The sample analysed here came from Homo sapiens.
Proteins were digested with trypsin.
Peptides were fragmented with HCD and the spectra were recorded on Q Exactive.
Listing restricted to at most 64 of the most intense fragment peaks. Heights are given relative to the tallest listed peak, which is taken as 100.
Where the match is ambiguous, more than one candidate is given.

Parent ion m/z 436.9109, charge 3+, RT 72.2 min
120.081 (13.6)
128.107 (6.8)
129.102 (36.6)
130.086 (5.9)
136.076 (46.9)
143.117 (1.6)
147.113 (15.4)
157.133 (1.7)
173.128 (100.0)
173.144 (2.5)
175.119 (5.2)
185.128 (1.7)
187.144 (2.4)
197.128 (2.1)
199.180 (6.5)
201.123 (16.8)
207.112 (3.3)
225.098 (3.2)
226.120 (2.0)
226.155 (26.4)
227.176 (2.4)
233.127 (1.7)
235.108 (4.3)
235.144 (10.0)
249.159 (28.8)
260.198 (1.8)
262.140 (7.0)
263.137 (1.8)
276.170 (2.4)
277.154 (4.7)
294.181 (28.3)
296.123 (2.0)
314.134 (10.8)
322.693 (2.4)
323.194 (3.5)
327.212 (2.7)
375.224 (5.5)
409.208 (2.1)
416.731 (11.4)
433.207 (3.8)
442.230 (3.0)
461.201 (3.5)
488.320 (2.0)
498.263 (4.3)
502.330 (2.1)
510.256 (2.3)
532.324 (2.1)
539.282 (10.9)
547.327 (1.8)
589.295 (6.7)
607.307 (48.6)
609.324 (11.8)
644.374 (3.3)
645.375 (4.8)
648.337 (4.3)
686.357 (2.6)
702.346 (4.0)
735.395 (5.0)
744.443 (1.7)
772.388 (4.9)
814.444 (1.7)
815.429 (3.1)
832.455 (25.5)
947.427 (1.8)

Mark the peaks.
y1 147.113, y2 294.181, y3 409.208, y4 510.256, y5 607.307, y7 832.455, y7^2 416.731, y8^2 498.263, b2 201.123, y1-H2O 129.102, y1-NH3 130.086, y2-H2O 276.170, y2-NH3 277.154, y5-H2O 589.295, y7-H2O 814.444, y7-NH3 815.429, a2 173.128, internal IL-CO 199.180, internal PK 226.155, internal IL 227.176, internal PTD-H2O 296.123, internal PTD 314.134, internal KPTD 442.230, internal PTDF 461.201, internal PKPTD 539.282, immonium F 120.081, immonium Y 136.076

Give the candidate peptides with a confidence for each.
{"SILYPKPTDFK": "99%"}

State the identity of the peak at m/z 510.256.
The peak at m/z 510.256 belongs to y4, i.e. the last 4 residues (TDFK), charge 1+.